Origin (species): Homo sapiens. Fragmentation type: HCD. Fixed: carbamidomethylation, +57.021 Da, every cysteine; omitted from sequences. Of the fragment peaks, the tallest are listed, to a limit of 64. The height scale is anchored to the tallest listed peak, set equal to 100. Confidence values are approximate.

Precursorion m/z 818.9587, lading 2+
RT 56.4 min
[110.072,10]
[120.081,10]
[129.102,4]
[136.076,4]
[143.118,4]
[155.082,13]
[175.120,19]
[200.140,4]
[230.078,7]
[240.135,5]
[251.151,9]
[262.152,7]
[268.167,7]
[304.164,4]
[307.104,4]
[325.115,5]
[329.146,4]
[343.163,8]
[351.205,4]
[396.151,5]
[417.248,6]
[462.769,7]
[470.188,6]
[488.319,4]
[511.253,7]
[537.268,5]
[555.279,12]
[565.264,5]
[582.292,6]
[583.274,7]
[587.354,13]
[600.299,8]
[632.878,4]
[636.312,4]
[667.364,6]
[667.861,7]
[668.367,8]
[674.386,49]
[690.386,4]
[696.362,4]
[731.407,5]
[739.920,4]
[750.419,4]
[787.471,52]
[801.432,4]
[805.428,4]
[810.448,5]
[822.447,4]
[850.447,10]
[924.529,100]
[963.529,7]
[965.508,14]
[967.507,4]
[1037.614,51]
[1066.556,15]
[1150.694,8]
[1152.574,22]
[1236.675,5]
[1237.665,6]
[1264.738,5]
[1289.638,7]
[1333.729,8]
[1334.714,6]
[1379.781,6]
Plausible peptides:
1) ASVDNLLHLSGLLER: near certain, 99%
Chemical formula: C71H121N21O23; Mass error: +5.1 ppm; Share of listed intensity explained: 67%; Bonds covered: 12 of 14; Protein's organism: Homo sapiens
Peak labels:
  110.072 Imm-H
  175.120 y1
  230.078 int(DN)
  240.135 b3-H2O
  251.151 int(LH)
  304.164 y2
  329.146 int(VDN)
  343.163 int(DNL)
  417.248 y3
  462.769 y8²⁺
  470.188 b5-NH3
  582.292 b6-H2O
  583.274 b6-NH3
  587.354 y5
  600.299 b6
  632.878 y11²⁺
  674.386 y6
  690.386 y12²⁺
  696.362 b7-NH3
  731.407 y13-NH3²⁺
  739.920 y13²⁺
  787.471 y7
  810.448 parent-NH3²⁺
  822.447 a8
  850.447 b8
  924.529 y8
  963.529 b9
  1037.614 y9
  1150.694 y10
  1264.738 y11
  1333.729 b13
  1379.781 y12